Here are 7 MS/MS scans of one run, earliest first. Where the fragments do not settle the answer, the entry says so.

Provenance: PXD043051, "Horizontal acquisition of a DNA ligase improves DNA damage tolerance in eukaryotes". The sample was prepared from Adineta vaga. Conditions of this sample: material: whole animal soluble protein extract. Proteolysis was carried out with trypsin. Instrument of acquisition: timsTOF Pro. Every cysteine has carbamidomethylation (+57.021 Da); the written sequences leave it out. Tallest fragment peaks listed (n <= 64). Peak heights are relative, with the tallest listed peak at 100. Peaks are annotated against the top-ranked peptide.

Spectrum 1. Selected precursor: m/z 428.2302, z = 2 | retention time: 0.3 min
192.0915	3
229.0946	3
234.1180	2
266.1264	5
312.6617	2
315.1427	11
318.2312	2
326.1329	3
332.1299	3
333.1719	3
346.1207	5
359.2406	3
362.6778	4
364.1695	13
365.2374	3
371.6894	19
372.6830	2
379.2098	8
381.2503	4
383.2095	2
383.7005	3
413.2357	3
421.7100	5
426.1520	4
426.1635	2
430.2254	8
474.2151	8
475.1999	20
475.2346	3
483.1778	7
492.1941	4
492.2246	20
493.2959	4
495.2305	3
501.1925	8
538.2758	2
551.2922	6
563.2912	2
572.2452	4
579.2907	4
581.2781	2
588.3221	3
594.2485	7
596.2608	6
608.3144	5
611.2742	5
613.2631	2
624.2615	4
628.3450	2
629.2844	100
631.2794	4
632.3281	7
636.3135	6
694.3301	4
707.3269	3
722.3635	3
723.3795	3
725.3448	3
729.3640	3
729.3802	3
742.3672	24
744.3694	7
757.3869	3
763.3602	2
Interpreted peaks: y5 (629.2844), y6 (742.3672), y4-NH3 (475.1999), y4 (492.2246), y6++ (371.6894), y3 (364.1695), y5++ (315.1427), internal LHQ (379.2098), y4-H2O (474.2151), internal HQCG (483.1778), internal HQ (266.1264), internal QCG (346.1207), y6-NH3 (725.3448)
Likeliest peptide: ILHQCGK
How sure: 70%
Alternatives: another sequence or form (confidence 30%)

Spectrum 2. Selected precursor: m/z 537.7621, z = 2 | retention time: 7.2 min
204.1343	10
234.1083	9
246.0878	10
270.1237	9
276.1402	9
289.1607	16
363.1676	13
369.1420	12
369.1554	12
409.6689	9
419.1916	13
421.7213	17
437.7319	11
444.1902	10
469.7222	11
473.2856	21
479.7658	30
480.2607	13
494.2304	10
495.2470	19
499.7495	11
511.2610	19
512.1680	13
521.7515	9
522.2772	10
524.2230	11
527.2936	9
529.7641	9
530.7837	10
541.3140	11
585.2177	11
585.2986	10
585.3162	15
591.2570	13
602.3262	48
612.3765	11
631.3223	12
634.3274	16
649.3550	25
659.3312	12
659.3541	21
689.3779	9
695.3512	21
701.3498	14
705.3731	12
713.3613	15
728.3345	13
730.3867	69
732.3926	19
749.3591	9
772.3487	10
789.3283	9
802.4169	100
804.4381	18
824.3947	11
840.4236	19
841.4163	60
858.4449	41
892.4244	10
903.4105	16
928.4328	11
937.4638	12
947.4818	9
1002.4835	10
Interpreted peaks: y6 (730.3867), y7-NH3 (841.4163), y5 (602.3262), y7 (858.4449), y4 (473.2856), y2 (289.1607), y6-NH3 (713.3613), b5-NH3 (585.2177), y5-NH3 (585.2986)
Likeliest peptide: SEQQELANR
How sure: 95%
Theoretical neutral mass: 1073.5102 Da
Share of listed intensity explained: 27%
Cleavages seen: 5 of 8
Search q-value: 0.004

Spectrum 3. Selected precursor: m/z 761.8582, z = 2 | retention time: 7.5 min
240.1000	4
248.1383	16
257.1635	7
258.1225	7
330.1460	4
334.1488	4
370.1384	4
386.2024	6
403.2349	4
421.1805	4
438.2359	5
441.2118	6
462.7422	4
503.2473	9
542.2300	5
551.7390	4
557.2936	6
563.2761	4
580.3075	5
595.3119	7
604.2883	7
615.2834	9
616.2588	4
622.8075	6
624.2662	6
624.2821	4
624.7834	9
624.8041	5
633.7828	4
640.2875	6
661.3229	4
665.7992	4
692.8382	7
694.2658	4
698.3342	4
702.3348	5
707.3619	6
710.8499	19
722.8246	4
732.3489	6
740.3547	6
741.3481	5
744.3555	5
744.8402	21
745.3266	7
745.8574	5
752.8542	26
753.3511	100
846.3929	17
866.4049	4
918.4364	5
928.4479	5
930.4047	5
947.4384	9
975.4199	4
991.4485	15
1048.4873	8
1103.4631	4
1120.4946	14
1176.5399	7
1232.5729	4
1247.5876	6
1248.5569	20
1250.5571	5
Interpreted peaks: parent-NH3++ (753.3511), parent-H2O++ (752.8542), b10 (1248.5569), a2 (248.1383), b8 (991.4485), b9 (1120.4946), y10-H2O++ (615.2834), b10++ (624.7834), b2-H2O (258.1225), y2-H2O (257.1635), y9 (1176.5399), y10 (1247.5876), y3-NH3 (386.2024), y7-H2O (928.4479), b9-H2O++ (551.7390), b3-NH3 (330.1460), y5 (661.3229), y3 (403.2349), b9-NH3 (1103.4631), b10-NH3++ (616.2588)
Likeliest peptide: QFATEREEEQQK
How sure: 80%
Alternatives: another sequence or form (confidence 20%)

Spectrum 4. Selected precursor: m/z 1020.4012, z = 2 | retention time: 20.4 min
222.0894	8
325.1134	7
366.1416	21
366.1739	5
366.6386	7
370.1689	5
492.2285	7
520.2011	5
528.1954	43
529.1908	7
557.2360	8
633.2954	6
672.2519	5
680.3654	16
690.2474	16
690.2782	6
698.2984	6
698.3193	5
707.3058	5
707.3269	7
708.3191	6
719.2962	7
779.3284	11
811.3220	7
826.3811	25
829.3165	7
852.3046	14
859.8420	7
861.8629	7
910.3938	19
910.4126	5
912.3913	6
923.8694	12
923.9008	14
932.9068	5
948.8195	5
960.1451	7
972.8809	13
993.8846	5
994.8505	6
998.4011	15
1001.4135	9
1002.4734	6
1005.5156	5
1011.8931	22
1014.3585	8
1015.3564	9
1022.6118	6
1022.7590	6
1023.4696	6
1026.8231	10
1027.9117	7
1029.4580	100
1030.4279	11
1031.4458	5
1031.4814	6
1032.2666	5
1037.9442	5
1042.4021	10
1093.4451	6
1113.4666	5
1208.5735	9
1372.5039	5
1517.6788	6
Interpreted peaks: no assignments
Likeliest peptide: no confident match

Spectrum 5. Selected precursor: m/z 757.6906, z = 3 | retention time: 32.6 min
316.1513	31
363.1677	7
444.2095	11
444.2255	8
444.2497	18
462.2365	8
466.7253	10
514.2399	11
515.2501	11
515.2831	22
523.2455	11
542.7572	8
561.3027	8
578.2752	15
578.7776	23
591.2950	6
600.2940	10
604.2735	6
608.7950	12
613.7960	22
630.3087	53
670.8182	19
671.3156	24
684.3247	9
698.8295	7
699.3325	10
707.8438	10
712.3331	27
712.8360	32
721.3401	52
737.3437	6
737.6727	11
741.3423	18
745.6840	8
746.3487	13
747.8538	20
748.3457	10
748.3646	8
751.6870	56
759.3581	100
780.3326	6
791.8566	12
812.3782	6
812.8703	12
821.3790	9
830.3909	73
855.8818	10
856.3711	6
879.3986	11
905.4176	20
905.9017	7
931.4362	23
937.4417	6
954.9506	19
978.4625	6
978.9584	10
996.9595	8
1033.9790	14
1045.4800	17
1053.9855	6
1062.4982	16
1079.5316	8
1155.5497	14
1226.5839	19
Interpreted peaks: no assignments
Likeliest peptide: unidentified

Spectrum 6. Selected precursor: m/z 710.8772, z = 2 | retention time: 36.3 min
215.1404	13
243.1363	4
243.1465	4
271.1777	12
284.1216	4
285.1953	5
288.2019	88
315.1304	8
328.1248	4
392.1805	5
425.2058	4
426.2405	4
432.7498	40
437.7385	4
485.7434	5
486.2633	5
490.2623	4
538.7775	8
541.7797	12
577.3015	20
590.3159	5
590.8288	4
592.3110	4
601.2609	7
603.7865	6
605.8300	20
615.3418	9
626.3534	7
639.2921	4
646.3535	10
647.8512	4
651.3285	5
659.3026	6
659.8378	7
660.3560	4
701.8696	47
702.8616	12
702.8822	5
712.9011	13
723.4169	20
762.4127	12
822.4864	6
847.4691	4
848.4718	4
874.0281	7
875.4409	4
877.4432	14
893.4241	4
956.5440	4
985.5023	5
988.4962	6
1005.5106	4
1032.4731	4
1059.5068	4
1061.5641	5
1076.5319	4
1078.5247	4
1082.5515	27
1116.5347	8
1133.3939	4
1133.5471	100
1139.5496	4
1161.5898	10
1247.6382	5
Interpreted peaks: no assignments
Likeliest peptide: unidentified

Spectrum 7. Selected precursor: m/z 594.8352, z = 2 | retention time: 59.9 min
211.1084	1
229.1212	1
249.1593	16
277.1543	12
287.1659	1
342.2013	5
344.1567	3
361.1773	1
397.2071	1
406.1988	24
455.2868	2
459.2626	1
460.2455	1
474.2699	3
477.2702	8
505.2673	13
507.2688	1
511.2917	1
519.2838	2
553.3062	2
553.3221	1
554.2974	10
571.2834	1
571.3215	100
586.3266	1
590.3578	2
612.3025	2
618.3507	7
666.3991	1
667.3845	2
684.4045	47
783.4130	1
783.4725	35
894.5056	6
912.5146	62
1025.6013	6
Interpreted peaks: y8 (912.5146), y7 (783.4725), b3 (406.1988), a2 (249.1593), b2 (277.1543), y9 (1025.6013), y8-H2O (894.5056), y3-NH3 (344.1567), b4 (519.2838), parent-NH3++ (586.3266), y4 (460.2455), y3 (361.1773)
Likeliest peptide: YLELIPVGER
How sure: 95%
Theoretical neutral mass: 1187.6550 Da
Share of listed intensity explained: 44%
Cleavages seen: 6 of 9
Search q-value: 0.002